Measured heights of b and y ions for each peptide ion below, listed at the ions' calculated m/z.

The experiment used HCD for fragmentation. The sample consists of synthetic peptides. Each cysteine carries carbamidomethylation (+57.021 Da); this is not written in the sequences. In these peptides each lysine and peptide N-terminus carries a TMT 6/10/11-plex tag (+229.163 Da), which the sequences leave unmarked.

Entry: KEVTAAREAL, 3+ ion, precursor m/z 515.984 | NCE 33
132.102 -> I=0.29 = y_1
203.139 -> I=0.18 = y_2
294.218 -> I=0.26 = b_1++
358.739 -> I=1.00 = b_2++
408.273 -> I=0.41 = b_3++
458.797 -> I=0.27 = b_4++
494.316 -> I=0.46 = b_5++
529.834 -> I=0.42 = b_6++
559.320 -> I=0.08 = y_5
630.357 -> I=0.14 = y_6
672.406 -> I=0.04 = b_8++
731.405 -> I=0.31 = y_7
830.473 -> I=0.19 = y_8
959.516 -> I=0.10 = y_9

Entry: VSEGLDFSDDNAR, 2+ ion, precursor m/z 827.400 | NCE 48
175.119 -> I=1.00 = y_1
246.156 -> I=0.21 = y_2
329.239 -> I=0.48 = b_1
360.199 -> I=0.90 = y_3
416.271 -> I=0.31 = b_2
475.226 -> I=0.48 = y_4
545.313 -> I=0.28 = b_3
590.253 -> I=0.03 = y_5
602.335 -> I=0.46 = b_4
715.419 -> I=0.10 = b_5
824.353 -> I=0.21 = y_7
830.446 -> I=0.43 = b_6
1109.486 -> I=0.03 = y_10

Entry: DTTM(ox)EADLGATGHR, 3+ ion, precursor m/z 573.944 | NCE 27
175.119 -> I=0.07 = y_1
235.627 -> I=0.03 = y_4++
271.146 -> I=0.03 = y_5++
299.656 -> I=0.11 = y_6++
312.178 -> I=0.03 = y_2
345.197 -> I=0.02 = b_1
356.198 -> I=0.19 = y_7++
369.199 -> I=0.15 = y_3
413.712 -> I=0.07 = y_8++
446.245 -> I=0.03 = b_2
449.230 -> I=0.05 = y_9++
470.247 -> I=0.23 = y_4
513.752 -> I=0.01 = y_10++
541.284 -> I=0.20 = y_5
547.292 -> I=0.23 = b_3
587.269 -> I=0.02 = y_11++
598.306 -> I=1.00 = y_6
694.328 -> I=0.19 = b_4
711.390 -> I=0.16 = y_7
823.370 -> I=0.13 = b_5
826.417 -> I=0.25 = y_8
894.408 -> I=0.04 = b_6
897.454 -> I=0.05 = y_9
1009.435 -> I=0.24 = b_7
1026.496 -> I=0.02 = y_10
1122.519 -> I=0.01 = b_8

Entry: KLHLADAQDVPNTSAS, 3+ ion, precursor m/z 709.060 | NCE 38
106.050 -> I=0.01 = y_1
177.087 -> I=0.03 = y_2
350.760 -> I=0.02 = b_2++
419.289 -> I=0.20 = b_3++
475.831 -> I=0.16 = b_4++
511.350 -> I=0.13 = b_5++
568.863 -> I=0.41 = b_6++
576.262 -> I=0.05 = y_6
587.428 -> I=0.03 = b_1
604.382 -> I=0.12 = b_7++
668.411 -> I=0.11 = b_8++
700.512 -> I=0.02 = b_2
725.925 -> I=1.00 = b_9++
775.459 -> I=0.11 = b_10++
837.571 -> I=0.02 = b_3

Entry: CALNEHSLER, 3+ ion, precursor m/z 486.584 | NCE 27
175.119 -> I=0.32 = y_1
304.162 -> I=0.05 = y_2
321.172 -> I=0.91 = y_5++
385.693 -> I=0.18 = y_6++
390.201 -> I=0.09 = b_1
417.246 -> I=0.23 = y_3
442.715 -> I=0.18 = y_7++
461.238 -> I=0.36 = b_2
477.737 -> I=0.59 = b_6++
504.278 -> I=1.00 = y_4
521.253 -> I=0.23 = b_7++
574.322 -> I=0.23 = b_3
641.337 -> I=0.27 = y_5
642.316 -> I=0.18 = b_9++
688.365 -> I=0.23 = b_4
770.379 -> I=0.09 = y_6
817.408 -> I=0.27 = b_5
884.422 -> I=0.05 = y_7

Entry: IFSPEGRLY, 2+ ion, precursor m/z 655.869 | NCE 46
182.081 -> I=0.13 = y_1
295.165 -> I=0.16 = y_2
343.254 -> I=0.87 = b_1
451.266 -> I=0.06 = y_3
490.323 -> I=0.70 = b_2
508.288 -> I=0.67 = y_4
508.790 -> I=0.05 = b_7++
577.355 -> I=1.00 = b_3
637.330 -> I=0.04 = y_5
734.383 -> I=0.15 = y_6
803.450 -> I=0.15 = b_5
821.415 -> I=0.11 = y_7
860.472 -> I=0.08 = b_6
968.484 -> I=0.13 = y_8

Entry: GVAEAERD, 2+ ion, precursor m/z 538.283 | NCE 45
134.045 -> I=0.08 = y_1
287.192 -> I=0.24 = b_1
290.146 -> I=0.27 = y_2
386.260 -> I=0.30 = b_2
457.297 -> I=0.39 = b_3
471.764 -> I=0.08 = b_7++
490.226 -> I=0.22 = y_4
586.340 -> I=1.00 = b_4
657.377 -> I=0.50 = b_5
786.419 -> I=0.22 = b_6

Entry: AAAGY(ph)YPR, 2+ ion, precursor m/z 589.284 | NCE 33
175.119 -> I=1.00 = y_1
272.172 -> I=0.15 = y_2
301.207 -> I=0.23 = b_1
372.244 -> I=0.15 = b_2
443.282 -> I=0.10 = b_3
500.303 -> I=0.08 = b_4
735.286 -> I=0.05 = y_5
743.333 -> I=0.15 = b_5
806.323 -> I=0.12 = y_6
877.360 -> I=0.13 = y_7
906.396 -> I=0.23 = b_6

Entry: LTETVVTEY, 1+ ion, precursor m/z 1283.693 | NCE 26
343.254 -> I=0.07 = b_1
444.302 -> I=0.07 = b_2
573.345 -> I=0.17 = b_3
610.308 -> I=0.01 = y_5
674.392 -> I=0.28 = b_4
773.461 -> I=0.75 = b_5
872.529 -> I=1.00 = b_6
973.577 -> I=0.42 = b_7
1102.619 -> I=0.57 = b_8

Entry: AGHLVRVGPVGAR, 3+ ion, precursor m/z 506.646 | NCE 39
175.119 -> I=1.00 = y_1
246.156 -> I=0.06 = y_2
248.147 -> I=0.44 = b_3++
250.153 -> I=0.03 = y_5++
301.207 -> I=0.16 = b_1
303.178 -> I=0.12 = y_3
304.690 -> I=0.20 = b_4++
354.224 -> I=0.10 = b_5++
358.229 -> I=0.33 = b_2
402.246 -> I=0.06 = y_4
406.248 -> I=0.03 = y_8++
432.274 -> I=0.13 = b_6++
455.783 -> I=0.02 = y_9++
495.288 -> I=0.96 = b_3
499.299 -> I=0.16 = y_5
510.319 -> I=0.28 = b_8++
512.325 -> I=0.07 = y_10++
556.320 -> I=0.45 = y_6
558.846 -> I=0.04 = b_9++
580.854 -> I=0.02 = y_11++
608.372 -> I=0.23 = b_4
609.365 -> I=0.12 = y_12++
636.891 -> I=0.13 = b_11++
655.389 -> I=0.38 = y_7
707.440 -> I=0.07 = b_5
1160.701 -> I=0.04 = y_11

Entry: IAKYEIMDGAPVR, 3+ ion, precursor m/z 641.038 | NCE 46
175.119 -> I=0.56 = y_1
274.187 -> I=0.02 = y_2
343.254 -> I=0.22 = b_1
371.240 -> I=0.14 = y_3
386.278 -> I=0.08 = b_3++
414.291 -> I=0.14 = b_2
442.277 -> I=0.03 = y_4
467.810 -> I=0.08 = b_4++
499.299 -> I=1.00 = y_5
532.331 -> I=0.43 = b_5++
588.873 -> I=0.15 = b_6++
614.326 -> I=0.05 = y_6
654.393 -> I=0.06 = b_7++
711.907 -> I=0.18 = b_8++
740.418 -> I=0.14 = b_9++
745.366 -> I=0.05 = y_7
789.929 -> I=0.04 = y_12++
858.450 -> I=0.05 = y_8
987.493 -> I=0.03 = y_9
1150.556 -> I=0.03 = y_10